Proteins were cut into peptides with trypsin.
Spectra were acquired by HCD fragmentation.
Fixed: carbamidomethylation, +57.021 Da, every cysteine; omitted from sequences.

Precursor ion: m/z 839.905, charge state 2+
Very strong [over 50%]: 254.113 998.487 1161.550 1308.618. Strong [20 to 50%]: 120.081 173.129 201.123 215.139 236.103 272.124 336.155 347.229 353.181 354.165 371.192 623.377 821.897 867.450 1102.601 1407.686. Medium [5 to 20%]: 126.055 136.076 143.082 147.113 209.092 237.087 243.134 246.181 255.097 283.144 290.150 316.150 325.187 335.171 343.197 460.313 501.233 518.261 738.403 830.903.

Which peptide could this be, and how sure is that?
[+42.0106]-QTVFYMEDYLTVK
Certainty: 99%

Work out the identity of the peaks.
120.081 immonium F | 136.076 immonium Y | 143.082 a1 | 147.113 y1 | 173.129 int. TV-28 | 201.123 int. TV | 215.139 int. LT | 246.181 y2 | 254.113 b2-18 | 255.097 b2-17 | 272.124 b2 | 343.197 a3 | 347.229 y3 | 353.181 b3-18 | 354.165 b3-17 | 371.192 b3 | 460.313 y4 | 501.233 b4-17 | 518.261 b4 | 623.377 y5 | 738.403 y6 | 830.903 parent-18^2 | 867.450 y7 | 998.487 y8 | 1161.550 y9 | 1308.618 y10 | 1407.686 y11

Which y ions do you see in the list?
y1, y2, y3, y4, y5, y6, y7, y8, y9, y10 and y11.

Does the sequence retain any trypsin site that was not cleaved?
Missed cleavages: none.